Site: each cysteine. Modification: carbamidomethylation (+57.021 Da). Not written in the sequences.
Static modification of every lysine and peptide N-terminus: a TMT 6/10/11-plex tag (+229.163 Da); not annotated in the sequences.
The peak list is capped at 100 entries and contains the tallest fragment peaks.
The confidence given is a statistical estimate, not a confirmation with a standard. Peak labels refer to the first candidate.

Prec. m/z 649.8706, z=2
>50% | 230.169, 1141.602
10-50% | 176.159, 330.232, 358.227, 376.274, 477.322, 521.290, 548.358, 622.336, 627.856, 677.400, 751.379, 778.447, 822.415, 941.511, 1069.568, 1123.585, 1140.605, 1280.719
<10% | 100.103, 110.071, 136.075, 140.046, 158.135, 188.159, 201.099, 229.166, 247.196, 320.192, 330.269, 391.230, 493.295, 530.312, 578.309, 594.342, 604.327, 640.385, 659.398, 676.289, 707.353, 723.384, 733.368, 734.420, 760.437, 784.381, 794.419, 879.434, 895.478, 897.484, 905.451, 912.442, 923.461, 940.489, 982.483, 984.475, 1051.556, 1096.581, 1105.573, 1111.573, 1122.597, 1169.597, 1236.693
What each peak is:
376.274  y1+ +K
477.322  y2+ +T
640.385  y3+ +Y
897.484  y5+ +QE
530.312  b3+ +TAQ
822.415  b5+ +EY
923.461  b6+ +T
905.451  b6-H2O+
794.419  a5+
136.075  immonium Y
230.169  intact tag
First choice: TAQEYTK (fairly confident)
PTMs: only the fixed ones; Monoisotopic mass: 1297.7284 Da; Explained intensity: 22%; Cleavages seen: 5 of 6; Measured neutral mass: 1297.727 Da; Order taken from the database: T1-A2

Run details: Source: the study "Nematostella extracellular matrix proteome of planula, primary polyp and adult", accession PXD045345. Species: Nematostella vectensis. Conditions of this sample: material: decellularized mesoglea (extracellular matrix). The peptides come from proteins digested with trypsin. Instrument of acquisition: Q Exactive.